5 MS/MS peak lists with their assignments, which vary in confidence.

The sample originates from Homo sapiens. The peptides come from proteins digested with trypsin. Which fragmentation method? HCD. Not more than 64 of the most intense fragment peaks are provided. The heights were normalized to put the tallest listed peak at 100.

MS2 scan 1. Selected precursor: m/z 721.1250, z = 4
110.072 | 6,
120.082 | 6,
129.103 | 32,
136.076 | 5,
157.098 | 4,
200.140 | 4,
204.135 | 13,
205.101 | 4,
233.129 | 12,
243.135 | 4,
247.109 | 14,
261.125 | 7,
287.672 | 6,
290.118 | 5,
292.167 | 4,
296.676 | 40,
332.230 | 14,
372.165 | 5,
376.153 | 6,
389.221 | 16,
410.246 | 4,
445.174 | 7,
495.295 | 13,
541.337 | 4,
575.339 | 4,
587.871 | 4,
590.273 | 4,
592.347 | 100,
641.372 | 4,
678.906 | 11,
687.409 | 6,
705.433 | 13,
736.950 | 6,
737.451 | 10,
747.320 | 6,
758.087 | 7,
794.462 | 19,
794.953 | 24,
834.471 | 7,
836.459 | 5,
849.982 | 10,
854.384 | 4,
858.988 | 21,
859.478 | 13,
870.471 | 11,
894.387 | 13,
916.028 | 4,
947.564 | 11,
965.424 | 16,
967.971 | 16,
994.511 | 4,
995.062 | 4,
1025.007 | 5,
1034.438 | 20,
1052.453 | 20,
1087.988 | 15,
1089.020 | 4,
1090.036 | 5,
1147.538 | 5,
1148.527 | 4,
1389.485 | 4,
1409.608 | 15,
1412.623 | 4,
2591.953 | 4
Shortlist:
1. [-17.0265]-QYTSFHFASLEDVQAKVLEIPYKGK (0.99)
Mods: cyclisation to pyroglutamate on the N-terminus; Chemical formula: C135H201N31O39; Precursor mass error: +0.4 ppm; Order not shown by the fragments: Q1-T3, S4-F5, Q14-A15, K16-V17, G24-K25
Peak labels:
ion	m/z
y5	592.35
y5 2+	296.68
y1-H2O	129.10
y15 2+	858.99
b9	1052.45
b9-H2O	1034.44
y14 2+	794.46
internal-PYK	389.22
b8	965.42
b17 2+	967.97
b12	1409.61
a2	247.11
y3	332.23
y2	204.14
b7	894.39
y4	495.30
y6	705.43
internal-PY-CO	233.13
y12-NH3 2+	678.91
y8	947.56
y13 2+ isotope	737.45
y15-H2O 2+	849.98
internal-PY	261.13
y7	834.47
b4-H2O	445.17
y20 3+	758.09
b6	747.32
y13 2+	736.95
b3	376.15
y12 2+	687.41
immonium H	110.07
immonium F	120.08
b10-H2O	1147.54
immonium Y	136.08
b15 2+	854.38
b10-NH3	1148.53
internal-LE	243.14
internal-YK	292.17
y10 2+	587.87
internal-AK	200.14

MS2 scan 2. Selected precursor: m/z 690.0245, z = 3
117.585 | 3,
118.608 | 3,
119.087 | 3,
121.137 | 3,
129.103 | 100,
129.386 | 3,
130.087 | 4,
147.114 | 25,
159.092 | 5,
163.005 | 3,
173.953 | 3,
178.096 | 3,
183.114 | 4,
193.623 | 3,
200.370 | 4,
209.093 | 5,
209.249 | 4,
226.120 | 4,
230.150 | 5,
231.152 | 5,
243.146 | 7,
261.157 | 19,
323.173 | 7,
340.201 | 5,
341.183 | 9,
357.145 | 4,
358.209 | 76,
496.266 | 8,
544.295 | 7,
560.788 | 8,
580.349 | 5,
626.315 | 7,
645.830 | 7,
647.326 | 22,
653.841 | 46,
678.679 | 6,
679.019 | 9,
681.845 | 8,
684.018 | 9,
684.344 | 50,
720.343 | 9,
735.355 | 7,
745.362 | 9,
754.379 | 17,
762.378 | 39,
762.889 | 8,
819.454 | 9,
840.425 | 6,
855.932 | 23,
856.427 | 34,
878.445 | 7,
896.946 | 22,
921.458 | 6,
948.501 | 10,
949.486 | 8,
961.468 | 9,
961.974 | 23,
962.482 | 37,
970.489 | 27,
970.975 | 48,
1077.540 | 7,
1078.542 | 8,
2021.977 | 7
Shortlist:
1. KFNKEDTKEEKFWPNK (0.99)
Mods: none; Chemical formula: C95H142N24O28; Precursor mass error: +4.4 ppm; Order not shown by the fragments: N3-D6, T7-K8, K11-F12
Peak labels:
ion	m/z
y1-H2O	129.10
y3	358.21
parent-NH3 3+	684.34
y10 2+	653.84
b6	762.38
y15-NH3 2+ isotope	962.48
b13 2+ isotope	856.43
y15 2+	970.49
y1	147.11
y15-NH3 2+	961.97
b13 2+	855.93
y14 2+	896.95
y15 3+	647.33
y2	261.16
b12-NH3 2+	754.38
y7	948.50
y3-NH3	341.18
b15 2+	961.47
y6	819.45
parent-H2O 3+	684.02
b6-NH3	745.36
y8 isotope	1078.54
b9 2+	560.79
b12 2+	762.89
b8 2+	496.27
y4	544.30
y8	1077.54
y2-H2O	243.15
immonium W	159.09
y3-H2O	340.20
internal-TK	230.15
y1-NH3	130.09

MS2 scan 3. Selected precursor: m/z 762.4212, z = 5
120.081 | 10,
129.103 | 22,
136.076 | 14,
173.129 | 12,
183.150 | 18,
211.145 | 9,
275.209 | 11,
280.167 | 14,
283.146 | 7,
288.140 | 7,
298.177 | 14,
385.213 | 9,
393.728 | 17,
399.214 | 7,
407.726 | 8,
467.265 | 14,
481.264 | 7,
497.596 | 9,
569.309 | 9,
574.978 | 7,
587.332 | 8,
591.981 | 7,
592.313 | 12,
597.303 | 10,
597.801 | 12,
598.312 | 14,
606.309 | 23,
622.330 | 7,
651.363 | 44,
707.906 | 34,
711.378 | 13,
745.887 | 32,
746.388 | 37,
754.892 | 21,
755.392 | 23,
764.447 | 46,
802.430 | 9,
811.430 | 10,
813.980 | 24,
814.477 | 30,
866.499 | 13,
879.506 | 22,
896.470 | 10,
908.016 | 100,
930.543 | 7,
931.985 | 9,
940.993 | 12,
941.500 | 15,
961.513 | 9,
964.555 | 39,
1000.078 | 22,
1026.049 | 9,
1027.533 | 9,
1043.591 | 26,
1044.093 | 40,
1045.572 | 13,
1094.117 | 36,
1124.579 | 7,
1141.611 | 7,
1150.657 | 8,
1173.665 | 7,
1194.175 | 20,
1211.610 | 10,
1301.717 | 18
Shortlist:
1. KSKENNIFYSPISITSALGMVLLGAKDNTAQQIKK (0.99)
Mods: none; Chemical formula: C169H283N45O52S; Precursor mass error: +2.4 ppm; Order not shown by the fragments: K1-I7, P11-I12, G24-A25, N28-I33
Peak labels:
ion	m/z
y17 2+	908.02
y14 2+	764.45
y12 2+	651.36
y20 2+ isotope	1044.09
y18 2+	964.56
b13-NH3 2+	746.39
y21 2+	1094.12
y13 2+	707.91
b13-H2O 2+	745.89
y15 2+ isotope	814.48
y20 2+	1043.59
y15 2+	813.98
b13 2+ isotope	755.39
b10 2+	606.31
y19 2+	1000.08
y16 2+	879.51
y1-H2O	129.10
b13 2+	754.89
y23 2+	1194.18
y12	1301.72
internal-PI-CO	183.15
b17 2+ isotope	941.50
internal-SPI-H2O	280.17
immonium Y	136.08
internal-SPI	298.18
y25 3+	866.50
y9	1045.57
b12 2+	711.38
b10-NH3 2+	597.80
b17 2+	940.99
y2	275.21
immonium F	120.08
b10	1211.61
b10-H2O 2+	597.30
b14 2+	811.43
b16-H2O 2+	896.47
b5-H2O	569.31
b14-H2O 2+	802.43
b19 2+	1026.05
b8	961.51
b17-H2O 2+	931.99
internal-PI	211.15
y10 2+	587.33
y22 2+	1150.66
b7 2+	407.73
y10	1173.67
b9	1124.58
b7-NH3 2+	399.21
internal-GMV	288.14
y8	930.54
b15 3+	574.98
b8 2+	481.26

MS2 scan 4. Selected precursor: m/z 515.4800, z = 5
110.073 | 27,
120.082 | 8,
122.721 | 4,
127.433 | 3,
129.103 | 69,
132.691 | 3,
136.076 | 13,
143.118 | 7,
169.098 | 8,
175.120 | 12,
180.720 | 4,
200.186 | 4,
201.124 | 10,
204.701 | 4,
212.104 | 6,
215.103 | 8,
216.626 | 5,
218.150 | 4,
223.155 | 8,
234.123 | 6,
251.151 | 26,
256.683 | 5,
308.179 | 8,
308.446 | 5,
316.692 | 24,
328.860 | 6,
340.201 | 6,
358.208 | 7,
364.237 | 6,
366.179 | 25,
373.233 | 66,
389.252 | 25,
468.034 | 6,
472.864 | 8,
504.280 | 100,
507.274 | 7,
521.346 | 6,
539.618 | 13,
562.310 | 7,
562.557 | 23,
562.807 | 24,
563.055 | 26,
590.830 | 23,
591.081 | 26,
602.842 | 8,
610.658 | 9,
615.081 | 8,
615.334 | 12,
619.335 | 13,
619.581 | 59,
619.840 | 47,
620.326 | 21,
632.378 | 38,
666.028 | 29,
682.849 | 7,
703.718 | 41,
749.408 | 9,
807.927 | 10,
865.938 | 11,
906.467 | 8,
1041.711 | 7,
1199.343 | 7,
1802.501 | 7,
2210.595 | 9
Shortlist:
1. VDLHLPRFKVEESYDLKDTLR (0.99)
Mods: none; Chemical formula: C116H185N31O35; Precursor mass error: -0.5 ppm; Order not shown by the fragments: V1-D2, P6-E11, E12-D15, T19-L20
Peak labels:
ion	m/z
y4	504.28
y6 2+	373.23
y17 3+	703.72
y5	632.38
y16 3+	666.03
immonium H	110.07
internal-LH	251.15
y3	389.25
internal-DLH	366.18
y5 2+	316.69
y10 2+	620.33
immonium Y	136.08
y1	175.12
y18 3+	749.41
y5-NH3 2+	308.18
b2	215.10
internal-LH-CO	223.16
b15-NH3 2+	906.47
immonium F	120.08
internal-LHL	364.24

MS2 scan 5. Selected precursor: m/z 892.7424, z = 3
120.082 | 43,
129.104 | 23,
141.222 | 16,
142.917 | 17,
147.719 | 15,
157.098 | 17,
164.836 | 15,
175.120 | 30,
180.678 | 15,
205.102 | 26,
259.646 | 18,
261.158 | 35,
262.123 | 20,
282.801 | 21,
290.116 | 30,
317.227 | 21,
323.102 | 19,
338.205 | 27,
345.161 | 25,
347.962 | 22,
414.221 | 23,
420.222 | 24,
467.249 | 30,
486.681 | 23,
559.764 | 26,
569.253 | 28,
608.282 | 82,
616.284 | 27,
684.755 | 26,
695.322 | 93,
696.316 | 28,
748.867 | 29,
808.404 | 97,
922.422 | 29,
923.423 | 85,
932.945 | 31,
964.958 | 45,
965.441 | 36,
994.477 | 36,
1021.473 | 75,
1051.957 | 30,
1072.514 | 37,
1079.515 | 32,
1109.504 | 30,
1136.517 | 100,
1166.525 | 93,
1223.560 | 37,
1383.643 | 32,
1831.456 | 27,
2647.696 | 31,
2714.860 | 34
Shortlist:
1. DTLRTM[+15.9949]GMVDIFNGDADLSGMTGSR (0.65)
2. DTLRTMGM[+15.9949]VDIFNGDADLSGMTGSR (0.35)
Peak labels (top candidate):
ion	m/z
b10	1136.52
y8	808.40
y7	695.32
y12	1166.53
y9	923.42
y6	608.28
b9	1021.47
immonium F	120.08
b10-CH4SO	1072.51
y10	994.48
y11	1109.50
internal-GMT	290.12
y1	175.12
b8	922.42
b11-H2O 2+	616.28
b10-H2O 2+	559.76
y4	420.22
internal-FN	262.12